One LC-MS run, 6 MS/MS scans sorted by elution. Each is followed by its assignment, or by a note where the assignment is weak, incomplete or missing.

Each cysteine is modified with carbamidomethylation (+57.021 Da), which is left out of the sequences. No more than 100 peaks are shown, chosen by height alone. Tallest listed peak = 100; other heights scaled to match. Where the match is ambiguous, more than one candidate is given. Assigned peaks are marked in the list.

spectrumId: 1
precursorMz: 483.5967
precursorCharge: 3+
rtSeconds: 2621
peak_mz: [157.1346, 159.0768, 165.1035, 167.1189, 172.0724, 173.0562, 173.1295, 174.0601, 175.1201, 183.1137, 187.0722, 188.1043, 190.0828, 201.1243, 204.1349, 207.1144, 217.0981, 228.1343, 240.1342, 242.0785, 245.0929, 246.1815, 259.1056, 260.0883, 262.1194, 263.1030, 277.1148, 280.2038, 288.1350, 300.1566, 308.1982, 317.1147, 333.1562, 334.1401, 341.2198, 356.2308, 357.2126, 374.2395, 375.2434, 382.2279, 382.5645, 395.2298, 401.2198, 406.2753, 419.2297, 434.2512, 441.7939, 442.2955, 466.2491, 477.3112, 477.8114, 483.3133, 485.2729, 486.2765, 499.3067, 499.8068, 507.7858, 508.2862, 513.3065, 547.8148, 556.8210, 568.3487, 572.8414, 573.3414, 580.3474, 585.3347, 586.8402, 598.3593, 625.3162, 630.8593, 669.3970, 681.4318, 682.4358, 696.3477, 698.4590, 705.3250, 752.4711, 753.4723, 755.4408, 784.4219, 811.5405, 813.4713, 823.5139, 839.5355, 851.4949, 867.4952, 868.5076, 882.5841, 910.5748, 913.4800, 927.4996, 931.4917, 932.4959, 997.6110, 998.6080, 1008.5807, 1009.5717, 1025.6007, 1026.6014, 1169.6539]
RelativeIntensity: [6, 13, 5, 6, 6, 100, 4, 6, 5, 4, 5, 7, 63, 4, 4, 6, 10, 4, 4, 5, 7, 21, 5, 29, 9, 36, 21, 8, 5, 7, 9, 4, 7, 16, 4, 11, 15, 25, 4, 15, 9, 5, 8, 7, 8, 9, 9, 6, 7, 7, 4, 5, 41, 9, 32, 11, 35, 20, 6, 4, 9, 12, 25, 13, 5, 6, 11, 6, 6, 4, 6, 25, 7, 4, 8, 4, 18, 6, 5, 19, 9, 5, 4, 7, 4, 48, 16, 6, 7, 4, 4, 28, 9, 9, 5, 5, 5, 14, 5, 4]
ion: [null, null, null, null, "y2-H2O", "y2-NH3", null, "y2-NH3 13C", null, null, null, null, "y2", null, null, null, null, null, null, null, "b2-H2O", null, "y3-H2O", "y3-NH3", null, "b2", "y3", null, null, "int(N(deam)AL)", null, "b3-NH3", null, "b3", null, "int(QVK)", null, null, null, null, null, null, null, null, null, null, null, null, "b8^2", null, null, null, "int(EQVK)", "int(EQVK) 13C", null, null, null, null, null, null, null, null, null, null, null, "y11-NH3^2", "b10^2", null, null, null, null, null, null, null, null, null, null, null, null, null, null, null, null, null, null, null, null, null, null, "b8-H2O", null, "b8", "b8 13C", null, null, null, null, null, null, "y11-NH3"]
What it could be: {"FN(deam)ALEQVKKLSGN": "probable"}
Modified residues: deamidation on N2
Bond coverage: 5 of 12
From protein: Cytochrome b559 subunit alpha (psbE, P48268)
Residues: 70-82

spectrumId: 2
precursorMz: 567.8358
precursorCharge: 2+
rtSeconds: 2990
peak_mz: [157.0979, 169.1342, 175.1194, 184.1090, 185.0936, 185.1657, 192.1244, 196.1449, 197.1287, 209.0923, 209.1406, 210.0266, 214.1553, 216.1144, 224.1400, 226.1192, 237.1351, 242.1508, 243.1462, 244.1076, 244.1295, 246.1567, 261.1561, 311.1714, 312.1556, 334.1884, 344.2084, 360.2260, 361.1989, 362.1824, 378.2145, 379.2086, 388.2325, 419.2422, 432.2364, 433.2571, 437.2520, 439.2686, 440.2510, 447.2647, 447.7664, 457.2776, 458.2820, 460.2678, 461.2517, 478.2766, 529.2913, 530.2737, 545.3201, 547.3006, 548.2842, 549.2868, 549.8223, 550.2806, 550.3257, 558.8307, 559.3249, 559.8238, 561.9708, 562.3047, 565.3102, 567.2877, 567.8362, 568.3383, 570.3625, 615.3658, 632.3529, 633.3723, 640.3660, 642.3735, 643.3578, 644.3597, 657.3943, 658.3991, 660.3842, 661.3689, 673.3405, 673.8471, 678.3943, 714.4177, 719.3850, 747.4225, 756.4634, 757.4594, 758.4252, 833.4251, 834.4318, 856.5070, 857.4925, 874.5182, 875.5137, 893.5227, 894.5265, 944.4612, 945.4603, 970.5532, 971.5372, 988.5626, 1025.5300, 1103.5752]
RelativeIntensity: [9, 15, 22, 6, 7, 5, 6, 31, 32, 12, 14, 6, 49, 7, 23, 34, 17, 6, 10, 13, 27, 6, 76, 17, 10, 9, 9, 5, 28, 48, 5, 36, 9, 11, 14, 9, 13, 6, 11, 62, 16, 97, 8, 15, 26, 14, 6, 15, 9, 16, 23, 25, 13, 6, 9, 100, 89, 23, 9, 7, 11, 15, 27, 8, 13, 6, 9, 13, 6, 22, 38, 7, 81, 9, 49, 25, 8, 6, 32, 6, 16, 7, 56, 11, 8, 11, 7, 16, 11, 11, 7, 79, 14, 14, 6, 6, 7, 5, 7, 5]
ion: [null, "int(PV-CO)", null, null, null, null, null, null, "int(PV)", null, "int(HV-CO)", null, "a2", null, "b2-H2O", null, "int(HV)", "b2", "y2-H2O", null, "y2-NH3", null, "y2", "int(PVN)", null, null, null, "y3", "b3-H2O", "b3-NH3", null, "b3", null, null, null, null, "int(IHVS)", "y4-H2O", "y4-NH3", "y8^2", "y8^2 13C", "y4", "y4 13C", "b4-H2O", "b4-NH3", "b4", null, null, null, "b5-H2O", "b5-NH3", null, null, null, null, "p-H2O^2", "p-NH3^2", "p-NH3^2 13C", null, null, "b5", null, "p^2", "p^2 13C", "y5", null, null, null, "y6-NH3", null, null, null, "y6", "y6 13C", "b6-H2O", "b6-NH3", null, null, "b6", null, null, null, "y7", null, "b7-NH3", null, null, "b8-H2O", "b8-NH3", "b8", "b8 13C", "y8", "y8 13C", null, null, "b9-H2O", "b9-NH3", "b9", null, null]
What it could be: {"QIHVSLPVNK": "confident"}
Modified residues: none
Bond coverage: 8 of 9
From protein: Photosystem I P700 chlorophyll a apoprotein A1 (psaA, P12154)
Residues: 217-226

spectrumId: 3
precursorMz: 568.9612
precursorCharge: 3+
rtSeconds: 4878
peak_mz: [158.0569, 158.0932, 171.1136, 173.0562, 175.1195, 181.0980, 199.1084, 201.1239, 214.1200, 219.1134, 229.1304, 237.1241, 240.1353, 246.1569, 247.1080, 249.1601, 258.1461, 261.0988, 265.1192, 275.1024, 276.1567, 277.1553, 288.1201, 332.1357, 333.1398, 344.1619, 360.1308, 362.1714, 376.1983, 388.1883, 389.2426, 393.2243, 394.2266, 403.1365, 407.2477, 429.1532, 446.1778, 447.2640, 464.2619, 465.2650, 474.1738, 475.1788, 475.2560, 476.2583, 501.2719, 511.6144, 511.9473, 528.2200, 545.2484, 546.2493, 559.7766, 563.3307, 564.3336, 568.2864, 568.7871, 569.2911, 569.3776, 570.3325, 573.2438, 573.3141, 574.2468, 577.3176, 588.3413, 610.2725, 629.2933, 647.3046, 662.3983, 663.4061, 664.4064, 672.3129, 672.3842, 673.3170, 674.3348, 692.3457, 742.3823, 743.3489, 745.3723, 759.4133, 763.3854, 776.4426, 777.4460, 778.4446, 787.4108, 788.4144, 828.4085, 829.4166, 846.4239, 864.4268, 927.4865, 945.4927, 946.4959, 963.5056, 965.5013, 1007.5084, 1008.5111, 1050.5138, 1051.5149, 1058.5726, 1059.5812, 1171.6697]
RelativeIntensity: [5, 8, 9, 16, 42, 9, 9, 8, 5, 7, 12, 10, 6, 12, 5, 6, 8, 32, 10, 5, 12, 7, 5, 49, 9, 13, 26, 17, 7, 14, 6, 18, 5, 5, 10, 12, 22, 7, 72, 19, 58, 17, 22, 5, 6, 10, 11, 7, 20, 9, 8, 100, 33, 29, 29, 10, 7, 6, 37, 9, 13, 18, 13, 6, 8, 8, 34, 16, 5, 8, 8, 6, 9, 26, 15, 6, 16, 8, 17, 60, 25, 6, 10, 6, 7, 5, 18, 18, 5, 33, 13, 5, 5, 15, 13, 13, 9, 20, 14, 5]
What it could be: none found

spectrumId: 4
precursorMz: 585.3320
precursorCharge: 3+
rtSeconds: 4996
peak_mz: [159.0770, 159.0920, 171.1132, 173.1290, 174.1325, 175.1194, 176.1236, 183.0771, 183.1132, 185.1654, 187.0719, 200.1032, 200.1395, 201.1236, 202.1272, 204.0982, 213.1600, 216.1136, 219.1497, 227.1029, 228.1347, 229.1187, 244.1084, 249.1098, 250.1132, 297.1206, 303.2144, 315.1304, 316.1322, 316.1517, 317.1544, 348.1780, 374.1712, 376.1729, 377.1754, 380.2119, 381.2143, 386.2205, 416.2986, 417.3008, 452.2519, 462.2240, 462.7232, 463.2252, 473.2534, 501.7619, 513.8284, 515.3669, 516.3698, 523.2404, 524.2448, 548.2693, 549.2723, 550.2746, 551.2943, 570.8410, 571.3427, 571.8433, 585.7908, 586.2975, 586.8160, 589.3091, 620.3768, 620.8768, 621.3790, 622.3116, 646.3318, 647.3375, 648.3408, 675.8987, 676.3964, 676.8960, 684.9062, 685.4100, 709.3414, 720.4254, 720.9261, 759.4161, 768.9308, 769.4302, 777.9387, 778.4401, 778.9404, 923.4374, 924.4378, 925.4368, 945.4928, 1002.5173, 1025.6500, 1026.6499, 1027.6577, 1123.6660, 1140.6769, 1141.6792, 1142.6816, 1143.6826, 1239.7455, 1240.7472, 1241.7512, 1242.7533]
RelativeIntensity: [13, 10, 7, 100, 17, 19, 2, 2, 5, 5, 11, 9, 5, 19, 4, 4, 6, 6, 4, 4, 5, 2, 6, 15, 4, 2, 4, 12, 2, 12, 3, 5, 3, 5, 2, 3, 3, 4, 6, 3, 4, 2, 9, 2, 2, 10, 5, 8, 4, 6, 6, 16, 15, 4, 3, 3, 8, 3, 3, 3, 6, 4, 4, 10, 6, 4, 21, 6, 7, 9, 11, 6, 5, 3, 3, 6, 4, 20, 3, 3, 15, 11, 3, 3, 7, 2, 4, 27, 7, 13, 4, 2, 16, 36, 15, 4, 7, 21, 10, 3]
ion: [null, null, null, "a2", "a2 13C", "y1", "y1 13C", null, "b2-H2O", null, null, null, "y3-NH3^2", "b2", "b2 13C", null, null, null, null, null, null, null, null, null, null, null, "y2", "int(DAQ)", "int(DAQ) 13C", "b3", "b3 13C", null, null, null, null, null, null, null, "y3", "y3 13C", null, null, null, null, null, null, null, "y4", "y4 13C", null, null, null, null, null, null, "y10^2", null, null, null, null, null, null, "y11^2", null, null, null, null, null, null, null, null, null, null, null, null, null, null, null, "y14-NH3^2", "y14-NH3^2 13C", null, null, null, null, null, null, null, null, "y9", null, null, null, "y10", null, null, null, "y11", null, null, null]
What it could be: {"SLDAQVDKISAE(-h2o)VLKR": "possible", "SLDAQVDKIS(-h2o)AEVLKR": "unlikely"}
Too few site-determining ions to place the modification firmly.
From protein: ATP synthase subunit b', chloroplastic (ATPF2, A8J785)
Residues: 186-201

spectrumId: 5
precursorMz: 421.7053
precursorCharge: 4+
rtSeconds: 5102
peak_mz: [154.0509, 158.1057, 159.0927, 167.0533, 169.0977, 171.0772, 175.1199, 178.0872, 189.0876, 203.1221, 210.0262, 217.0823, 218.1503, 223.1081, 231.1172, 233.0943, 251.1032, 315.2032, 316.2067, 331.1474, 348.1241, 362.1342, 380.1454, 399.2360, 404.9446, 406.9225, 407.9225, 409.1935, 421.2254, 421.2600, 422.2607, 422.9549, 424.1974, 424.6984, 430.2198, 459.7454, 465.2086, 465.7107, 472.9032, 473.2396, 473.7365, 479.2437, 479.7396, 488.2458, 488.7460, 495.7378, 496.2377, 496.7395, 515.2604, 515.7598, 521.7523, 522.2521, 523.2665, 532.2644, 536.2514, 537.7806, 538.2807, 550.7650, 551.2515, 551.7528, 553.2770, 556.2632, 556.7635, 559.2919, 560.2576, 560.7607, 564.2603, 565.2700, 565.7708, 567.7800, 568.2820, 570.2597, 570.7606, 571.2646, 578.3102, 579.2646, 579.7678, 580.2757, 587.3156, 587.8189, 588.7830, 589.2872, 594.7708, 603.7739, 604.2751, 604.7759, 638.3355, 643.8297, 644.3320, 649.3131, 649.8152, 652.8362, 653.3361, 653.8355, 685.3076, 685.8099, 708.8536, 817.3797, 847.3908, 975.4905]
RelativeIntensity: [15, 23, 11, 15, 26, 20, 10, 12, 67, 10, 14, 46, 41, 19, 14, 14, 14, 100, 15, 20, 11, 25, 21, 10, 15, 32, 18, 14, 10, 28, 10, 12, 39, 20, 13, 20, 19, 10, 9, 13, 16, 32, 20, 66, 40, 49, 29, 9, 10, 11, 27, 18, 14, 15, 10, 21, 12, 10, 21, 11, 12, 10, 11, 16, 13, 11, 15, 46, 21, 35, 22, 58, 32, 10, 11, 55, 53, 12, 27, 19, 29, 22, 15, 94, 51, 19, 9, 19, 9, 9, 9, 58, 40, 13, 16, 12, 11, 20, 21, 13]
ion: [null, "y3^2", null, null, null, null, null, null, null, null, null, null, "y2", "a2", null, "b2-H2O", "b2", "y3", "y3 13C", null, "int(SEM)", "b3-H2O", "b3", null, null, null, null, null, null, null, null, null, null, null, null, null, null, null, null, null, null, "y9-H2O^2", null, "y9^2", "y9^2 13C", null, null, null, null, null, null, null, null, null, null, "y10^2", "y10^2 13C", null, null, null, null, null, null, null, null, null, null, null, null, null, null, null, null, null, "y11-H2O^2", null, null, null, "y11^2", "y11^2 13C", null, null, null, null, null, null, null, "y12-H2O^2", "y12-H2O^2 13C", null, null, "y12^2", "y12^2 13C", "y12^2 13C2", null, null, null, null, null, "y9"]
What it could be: {"YSEMVVPILSPDPAK, carrying a calcium ion in place of two protons (+37.947 Da) at an undetermined site": "probable"}
From protein: Cytochrome f (petA, P23577)
Residues: 154-168

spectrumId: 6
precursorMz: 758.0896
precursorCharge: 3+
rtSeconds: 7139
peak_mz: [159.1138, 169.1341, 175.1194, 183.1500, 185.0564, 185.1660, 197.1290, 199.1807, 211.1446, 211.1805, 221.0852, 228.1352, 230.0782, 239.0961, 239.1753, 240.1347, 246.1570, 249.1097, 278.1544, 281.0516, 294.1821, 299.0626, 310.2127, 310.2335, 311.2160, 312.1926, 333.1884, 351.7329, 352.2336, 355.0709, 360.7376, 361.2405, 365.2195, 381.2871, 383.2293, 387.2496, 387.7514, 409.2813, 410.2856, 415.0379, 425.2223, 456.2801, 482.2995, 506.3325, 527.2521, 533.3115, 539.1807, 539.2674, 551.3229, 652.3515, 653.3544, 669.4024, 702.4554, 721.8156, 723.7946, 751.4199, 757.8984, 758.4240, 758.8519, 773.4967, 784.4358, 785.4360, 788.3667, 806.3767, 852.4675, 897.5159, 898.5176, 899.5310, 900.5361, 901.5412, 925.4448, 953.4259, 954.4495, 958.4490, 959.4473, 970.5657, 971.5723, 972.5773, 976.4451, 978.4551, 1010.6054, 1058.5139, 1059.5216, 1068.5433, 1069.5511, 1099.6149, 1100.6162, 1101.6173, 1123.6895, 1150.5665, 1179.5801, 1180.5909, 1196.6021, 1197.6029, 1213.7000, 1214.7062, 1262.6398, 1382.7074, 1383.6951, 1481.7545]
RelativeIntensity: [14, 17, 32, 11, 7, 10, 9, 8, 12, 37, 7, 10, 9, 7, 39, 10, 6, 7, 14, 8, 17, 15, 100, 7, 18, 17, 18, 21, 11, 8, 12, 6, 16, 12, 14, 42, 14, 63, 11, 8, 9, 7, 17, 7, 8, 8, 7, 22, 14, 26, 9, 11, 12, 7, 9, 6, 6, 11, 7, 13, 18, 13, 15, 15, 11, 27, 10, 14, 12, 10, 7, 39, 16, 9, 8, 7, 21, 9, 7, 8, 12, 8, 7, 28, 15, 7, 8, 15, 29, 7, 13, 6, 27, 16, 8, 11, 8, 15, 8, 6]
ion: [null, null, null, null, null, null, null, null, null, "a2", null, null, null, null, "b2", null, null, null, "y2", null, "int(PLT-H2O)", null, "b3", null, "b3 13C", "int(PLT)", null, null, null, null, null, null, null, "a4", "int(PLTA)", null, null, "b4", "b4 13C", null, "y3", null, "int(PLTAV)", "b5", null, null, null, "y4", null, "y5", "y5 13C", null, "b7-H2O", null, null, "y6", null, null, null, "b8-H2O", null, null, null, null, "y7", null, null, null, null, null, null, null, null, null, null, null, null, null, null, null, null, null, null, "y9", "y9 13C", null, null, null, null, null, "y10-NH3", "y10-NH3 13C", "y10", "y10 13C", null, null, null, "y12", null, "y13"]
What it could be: {"(+26)-VLAVPLTAVSVQDTTVLNFMK": "probable"}
Modified residues: an acetaldehyde adduct on the N-terminus
Bond coverage: 14 of 20
From protein: Flagellar associated protein (CHLRE_02g081050v5, A0A2K3E0J7)
Residues: 114-134

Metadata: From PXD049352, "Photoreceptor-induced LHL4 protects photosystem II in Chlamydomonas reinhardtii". The sample was prepared from Chlamydomonas reinhardtii. The study examines how the LHC-like protein LHL4, induced by UV-B and blue light photoreceptor signalling in Chlamydomonas reinhardtii, protects photosystem II under light stress. Crosslinking mass spectrometry was applied to LHL4-containing blue native gel bands from thylakoids to map its interaction with monomeric photosystem II core complexes. Digestion of the proteins employed trypsin. Tandem mass spectra were obtained on Orbitrap Exploris 480.